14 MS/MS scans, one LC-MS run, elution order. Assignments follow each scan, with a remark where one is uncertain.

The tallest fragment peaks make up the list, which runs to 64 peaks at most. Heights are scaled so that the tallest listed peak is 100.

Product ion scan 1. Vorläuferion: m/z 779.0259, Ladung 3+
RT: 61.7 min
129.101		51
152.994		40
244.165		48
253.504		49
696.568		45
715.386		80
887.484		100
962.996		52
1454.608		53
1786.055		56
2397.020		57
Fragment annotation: 244.165 is y2 +PK, 715.386 is y7, 887.484 is y9 +TA, 129.101 is y1-H2O
Candidate sequences: {"AKAESEAEDGSGDAETAATTPTPK at M+1": 0.60}

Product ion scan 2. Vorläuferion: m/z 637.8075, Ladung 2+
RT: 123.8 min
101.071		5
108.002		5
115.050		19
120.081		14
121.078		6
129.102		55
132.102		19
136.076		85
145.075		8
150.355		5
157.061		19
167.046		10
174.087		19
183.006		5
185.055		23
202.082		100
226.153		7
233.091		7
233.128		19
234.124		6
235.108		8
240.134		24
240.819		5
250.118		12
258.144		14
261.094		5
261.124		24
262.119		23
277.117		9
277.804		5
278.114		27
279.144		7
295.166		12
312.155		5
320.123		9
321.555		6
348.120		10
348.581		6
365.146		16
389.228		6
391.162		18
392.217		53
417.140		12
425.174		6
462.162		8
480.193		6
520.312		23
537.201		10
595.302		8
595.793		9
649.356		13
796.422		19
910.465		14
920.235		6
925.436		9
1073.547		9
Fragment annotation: 132.102 is y1 +L, 295.166 is y2 +Y, 392.217 is y3 +P, 520.312 is y4 +K, 649.356 is y5 +E, 796.422 is y6 +F, 910.465 is y7 +N, 202.082 is b2 +SN, 365.146 is b3 +Y, 185.055 is b2-NH3, 348.120 is b3-NH3, 462.162 is b4-NH3, 174.087 is a2, 233.128 is internal PY-CO, 234.124 is internal NF-CO, 240.134 is internal EK-H2O, 250.118 is internal NY-CO, 258.144 is internal EK, 261.124 is internal PY, 262.119 is internal NF, 277.117 is internal FE, 278.114 is internal NY, 391.162 is internal NFE, 120.081 is imm F, 136.076 is imm Y
Candidate sequences: {"SNYNFEKPYL": 0.99}
Chemical formula: C60H83N13O18; Cleavages seen: 8 of 9; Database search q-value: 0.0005

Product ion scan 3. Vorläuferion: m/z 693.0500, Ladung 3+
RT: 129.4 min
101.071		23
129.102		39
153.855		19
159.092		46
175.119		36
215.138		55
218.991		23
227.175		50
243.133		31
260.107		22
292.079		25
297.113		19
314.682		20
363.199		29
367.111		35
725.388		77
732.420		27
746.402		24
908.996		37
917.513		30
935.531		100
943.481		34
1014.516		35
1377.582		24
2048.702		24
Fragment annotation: 175.119 is y1 +R, 725.388 is y6, 363.199 is y6++, 935.531 is y8 +PI, 732.420 is y13++, 917.513 is y16++ +QEL, 243.133 is b2 +IE, 908.996 is y16-NH3++, 215.138 is a2, 101.071 is imm Q
Candidate sequences: {"IEQELGTEIKPIPPQIDR at M+1": 0.90}
Chemical formula: C92H154N24O30; Cleavages seen: 5 of 17; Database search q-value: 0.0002

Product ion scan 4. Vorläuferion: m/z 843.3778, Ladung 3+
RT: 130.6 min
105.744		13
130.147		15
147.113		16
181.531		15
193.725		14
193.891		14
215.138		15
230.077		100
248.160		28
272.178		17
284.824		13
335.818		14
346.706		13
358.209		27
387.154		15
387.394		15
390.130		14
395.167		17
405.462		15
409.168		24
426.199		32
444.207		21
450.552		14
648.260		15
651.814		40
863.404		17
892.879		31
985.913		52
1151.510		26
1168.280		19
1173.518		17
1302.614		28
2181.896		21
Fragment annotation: 147.113 is y1 +K, 248.160 is y2 +T, 863.404 is y8, 892.879 is y16++, 985.913 is y17++ +W, 230.077 is b2 +DN, 444.207 is b4 +LT, 426.199 is b4-H2O
Candidate sequences: {"DNLTLWTSDM(+15.99)QDEVGAEDKDTK at M+1": 0.90}
Chemical formula: C104H163N27O44S; Cleavages seen: 7 of 21; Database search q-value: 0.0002

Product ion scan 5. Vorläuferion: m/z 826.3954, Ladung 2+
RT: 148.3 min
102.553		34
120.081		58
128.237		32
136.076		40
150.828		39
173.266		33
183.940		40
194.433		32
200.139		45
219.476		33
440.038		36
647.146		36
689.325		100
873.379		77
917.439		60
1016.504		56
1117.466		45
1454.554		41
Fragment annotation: 689.325 is y7, 917.439 is y9 +DL, 1016.504 is y10 +V, 120.081 is imm F
Candidate sequences: {"VDGSFEVDLPGAEMGK at M+1": 0.60}

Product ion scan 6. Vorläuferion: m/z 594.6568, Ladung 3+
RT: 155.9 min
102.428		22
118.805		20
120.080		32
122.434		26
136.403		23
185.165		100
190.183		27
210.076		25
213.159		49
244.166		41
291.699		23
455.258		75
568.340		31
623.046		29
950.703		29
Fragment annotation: 244.166 is y2 +PK, 455.258 is y4 +PN, 568.340 is y5 +I, 213.159 is b2 +LV, 185.165 is a2
Candidate sequences: {"LVEADALQMEIIPNPK at M+1": 0.90}
Chemical formula: C79H133N19O25S; Cleavages seen: 4 of 15; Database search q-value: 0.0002

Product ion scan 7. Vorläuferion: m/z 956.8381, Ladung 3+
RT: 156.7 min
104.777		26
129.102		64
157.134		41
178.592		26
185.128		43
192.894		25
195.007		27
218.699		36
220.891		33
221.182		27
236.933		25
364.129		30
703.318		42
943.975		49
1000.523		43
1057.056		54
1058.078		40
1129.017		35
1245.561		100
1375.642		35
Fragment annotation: 703.318 is y7, 1245.561 is y12, 943.975 is y18++, 1000.523 is y19++ +L, 1057.056 is y20++ +L, 185.128 is b2 +AL, 129.102 is y1-H2O, 157.134 is a2
Candidate sequences: {"ALNDQNVLLEGTLLKPNMVTPGSDAEK at M+1": 0.55}

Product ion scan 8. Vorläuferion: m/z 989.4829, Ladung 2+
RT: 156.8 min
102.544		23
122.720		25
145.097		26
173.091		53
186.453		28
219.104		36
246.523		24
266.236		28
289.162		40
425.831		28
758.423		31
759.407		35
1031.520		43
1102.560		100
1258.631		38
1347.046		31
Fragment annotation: 289.162 is y2 +NR, 758.423 is y7, 1031.520 is y9 +SW, 1102.560 is y10 +A, 1258.631 is y12 +GV, 173.091 is b2 +TA, 145.097 is a2
Candidate sequences: {"TALDTGC(+57.02)GVASWGGELLNR at M+1": 0.90}
Chemical formula: C83H133N25O29S; Cleavages seen: 6 of 18; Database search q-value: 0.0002

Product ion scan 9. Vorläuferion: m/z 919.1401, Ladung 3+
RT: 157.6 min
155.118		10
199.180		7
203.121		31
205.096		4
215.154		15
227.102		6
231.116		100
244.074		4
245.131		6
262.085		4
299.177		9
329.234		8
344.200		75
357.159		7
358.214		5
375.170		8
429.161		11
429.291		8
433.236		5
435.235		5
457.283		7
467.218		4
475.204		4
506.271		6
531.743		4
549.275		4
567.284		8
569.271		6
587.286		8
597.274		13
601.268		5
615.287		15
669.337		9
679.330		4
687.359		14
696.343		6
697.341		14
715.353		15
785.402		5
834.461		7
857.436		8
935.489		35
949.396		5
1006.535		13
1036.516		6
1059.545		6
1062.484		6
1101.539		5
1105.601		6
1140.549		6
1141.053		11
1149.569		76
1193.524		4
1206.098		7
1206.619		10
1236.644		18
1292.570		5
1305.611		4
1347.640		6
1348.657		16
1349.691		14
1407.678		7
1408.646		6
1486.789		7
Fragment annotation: 435.235 is y3 +PYR, 506.271 is y4 +A, 834.461 is y8, 935.489 is y9 +T, 1006.535 is y10 +A, 1105.601 is y11 +V, 1236.644 is y12 +M, 1486.789 is y14 +HI, 1036.516 is y20++, 1149.569 is y22++ +PE, 1206.098 is y23++ +L, 231.116 is b2 +VM, 344.200 is b3 +L, 457.283 is b4 +L, 245.131 is y4-NH3++, 785.402 is y15-H2O++, 1140.549 is y22-H2O++, 1141.053 is y22-NH3++, 203.121 is a2, 429.291 is a4, 227.102 is internal PE, 358.214 is internal MLL, 429.161 is internal PESD
Candidate sequences: {"VMLLPESDPNATHIMVATGTGIAPYR at M+1": 0.90}
Chemical formula: C121H196N32O37S2; Cleavages seen: 12 of 25; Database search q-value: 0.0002

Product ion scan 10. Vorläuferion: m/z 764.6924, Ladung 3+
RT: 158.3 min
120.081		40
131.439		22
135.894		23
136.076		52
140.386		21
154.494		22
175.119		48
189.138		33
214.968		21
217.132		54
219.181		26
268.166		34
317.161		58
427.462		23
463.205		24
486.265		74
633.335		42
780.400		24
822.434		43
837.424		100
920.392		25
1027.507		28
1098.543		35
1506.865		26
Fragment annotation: 175.119 is y1 +R, 486.265 is y4 +PVD, 633.335 is y5 +F, 780.400 is y6 +F, 837.424 is y7 +G, 268.166 is b3-H2O, 120.081 is imm F, 136.076 is imm Y
Candidate sequences: {"ATIANMSPEYGATM(+15.99)GFFPVDR at M+1": 0.60, "ATIANM(+15.99)SPEYGATMGFFPVDR at M+1": 0.30}

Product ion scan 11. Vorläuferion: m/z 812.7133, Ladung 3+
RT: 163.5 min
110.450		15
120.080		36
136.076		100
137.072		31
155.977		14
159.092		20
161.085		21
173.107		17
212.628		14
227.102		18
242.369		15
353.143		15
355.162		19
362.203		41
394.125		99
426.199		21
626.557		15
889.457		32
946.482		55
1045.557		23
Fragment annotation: 362.203 is y3 +SQK, 889.457 is y8, 946.482 is y9 +G, 1045.557 is y10 +V, 394.125 is b3 +YDD, 227.102 is internal PE, 355.162 is internal PEQ, 426.199 is internal PEQA, 120.080 is imm F, 136.076 is imm Y
Candidate sequences: {"YDDLPEQAFYM(+15.99)VGGIEEVSQK at M+2": 0.90}
Chemical formula: C108H160N24O38S; Cleavages seen: 5 of 20; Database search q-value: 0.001

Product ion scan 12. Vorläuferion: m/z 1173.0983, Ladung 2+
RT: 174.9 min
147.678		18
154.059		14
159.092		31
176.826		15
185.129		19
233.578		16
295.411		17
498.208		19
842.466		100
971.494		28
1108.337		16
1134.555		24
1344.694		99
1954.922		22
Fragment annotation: 842.466 is y8, 971.494 is y9 +E, 1134.555 is y10 +Y, 1344.694 is y12 +PI, 185.129 is b2 +IA, 159.092 is imm W
Candidate sequences: {"IAAWNSDELPIYEPGLDDVVK at M+1": 0.90}
Chemical formula: C107H162N24O35; Cleavages seen: 5 of 20; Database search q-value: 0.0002

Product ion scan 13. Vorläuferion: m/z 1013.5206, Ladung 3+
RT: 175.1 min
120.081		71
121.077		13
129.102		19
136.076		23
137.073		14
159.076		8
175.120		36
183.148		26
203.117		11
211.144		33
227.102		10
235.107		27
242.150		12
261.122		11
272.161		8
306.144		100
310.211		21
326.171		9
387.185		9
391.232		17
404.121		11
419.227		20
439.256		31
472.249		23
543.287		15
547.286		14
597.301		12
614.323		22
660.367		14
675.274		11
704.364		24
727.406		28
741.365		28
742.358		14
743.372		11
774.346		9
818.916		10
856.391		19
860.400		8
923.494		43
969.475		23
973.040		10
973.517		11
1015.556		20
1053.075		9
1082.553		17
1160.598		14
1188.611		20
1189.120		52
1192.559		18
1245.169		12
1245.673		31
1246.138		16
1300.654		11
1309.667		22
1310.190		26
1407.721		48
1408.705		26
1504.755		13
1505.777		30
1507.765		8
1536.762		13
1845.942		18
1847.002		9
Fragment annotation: 175.120 is y1 +R, 597.301 is y5, 741.365 is y7 +GS, 856.391 is y8 +D, 969.475 is y9 +L, 1082.553 is y10 +L, 1407.721 is y13 +PEV, 704.364 is y13++, 1536.762 is y14 +E, 1845.942 is y17 +PIV, 923.494 is y17++, 973.040 is y18++ +V, 235.107 is b2 +YA, 306.144 is b3 +A, 419.227 is b4 +I, 1192.559 is b11, 1309.667 is b25-NH3++, 391.232 is a4, 272.161 is internal TGL, 310.211 is internal LVP, 326.171 is internal VEP, 387.185 is internal DTGL, 404.121 is internal C(+57.02)QD, 439.256 is internal PIVE, 136.076 is imm Y
Candidate sequences: {"YAAIC(+57.02)QDTGLVPIVEPEVLLDGSHGIDR at M+1": 0.90}
Chemical formula: C133H213N35O44S; Cleavages seen: 13 of 27; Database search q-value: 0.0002

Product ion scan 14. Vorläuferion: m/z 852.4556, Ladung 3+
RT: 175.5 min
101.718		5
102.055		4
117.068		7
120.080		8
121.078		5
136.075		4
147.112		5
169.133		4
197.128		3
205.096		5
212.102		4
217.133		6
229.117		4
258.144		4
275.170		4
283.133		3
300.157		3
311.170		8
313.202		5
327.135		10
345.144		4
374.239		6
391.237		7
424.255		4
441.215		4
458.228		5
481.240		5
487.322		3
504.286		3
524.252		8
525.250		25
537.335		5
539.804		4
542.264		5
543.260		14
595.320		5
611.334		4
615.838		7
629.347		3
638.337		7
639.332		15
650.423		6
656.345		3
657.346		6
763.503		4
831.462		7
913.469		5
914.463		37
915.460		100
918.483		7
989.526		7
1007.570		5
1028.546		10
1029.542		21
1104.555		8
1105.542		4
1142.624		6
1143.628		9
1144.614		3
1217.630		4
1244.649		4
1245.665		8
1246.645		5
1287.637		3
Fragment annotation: 147.112 is y1 +K, 275.170 is y2 +Q, 374.239 is y3 +V, 487.322 is y4 +I, 831.462 is y7 +SEQ, 918.483 is y8 +S, 989.526 is y9 +A, 1104.555 is y10 +D, 1217.630 is y11 +L, 212.102 is b2 +NP, 311.170 is b3 +V, 424.255 is b4 +I, 537.335 is b5 +L, 650.423 is b6 +L, 763.503 is b7 +L, 1007.570 is b9 +DE, 258.144 is y2-NH3, 102.055 is imm E
Candidate sequences: {"NPVILLLDEATSALDASSEQIVQK at M+1": 0.99}
Chemical formula: C111H188N28O40; Cleavages seen: 16 of 23; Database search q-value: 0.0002

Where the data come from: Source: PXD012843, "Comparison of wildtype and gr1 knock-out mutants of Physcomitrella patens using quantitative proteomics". Sample species: Physcomitrium patens. Recorded for this sample: material: protonema; treatment: high light; time: 1 h; mixed genotypes: wild type background (plastid roGFP2 sensor line) and gr1 knockout. Digestion enzyme: trypsin. Mass spectrometer Q Exactive, fragmentation HCD.